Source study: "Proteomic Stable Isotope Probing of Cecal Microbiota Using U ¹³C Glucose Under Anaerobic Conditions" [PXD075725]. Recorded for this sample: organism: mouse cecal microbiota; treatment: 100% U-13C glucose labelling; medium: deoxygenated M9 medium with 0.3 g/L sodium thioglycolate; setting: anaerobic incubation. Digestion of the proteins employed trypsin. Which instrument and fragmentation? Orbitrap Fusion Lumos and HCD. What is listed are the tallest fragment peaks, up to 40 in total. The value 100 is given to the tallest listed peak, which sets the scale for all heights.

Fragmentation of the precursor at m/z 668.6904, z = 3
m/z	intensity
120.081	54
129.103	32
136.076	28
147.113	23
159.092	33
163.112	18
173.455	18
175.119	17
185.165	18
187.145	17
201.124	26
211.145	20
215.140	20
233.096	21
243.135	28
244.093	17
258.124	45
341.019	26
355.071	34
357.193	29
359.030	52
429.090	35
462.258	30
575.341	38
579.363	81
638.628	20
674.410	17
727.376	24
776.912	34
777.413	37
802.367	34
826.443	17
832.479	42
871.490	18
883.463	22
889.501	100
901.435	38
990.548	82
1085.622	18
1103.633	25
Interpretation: EMLEDIAVLTGGTVISEVK
Assignment confidence: confident, 99%
Modified residues: none
Calculated mass: 2003.0497 Da
Precursor mass error: -0.1 ppm
Matched intensity: 40%
Cleavages seen: 9 of 18
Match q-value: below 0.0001
Residues the ladder does not order: E1-A7, G12-T13, S16-V18
Peak labels:
- y1-H2O, 129.103
- y1, 147.113
- a2, 233.096
- y4, 462.258
- y5, 575.341
- y6, 674.410
- b7, 802.367
- y8, 832.479
- y9-H2O, 871.490
- y9, 889.501
- b8, 901.435
- y10, 990.548
- y11-H2O, 1085.622
- y11, 1103.633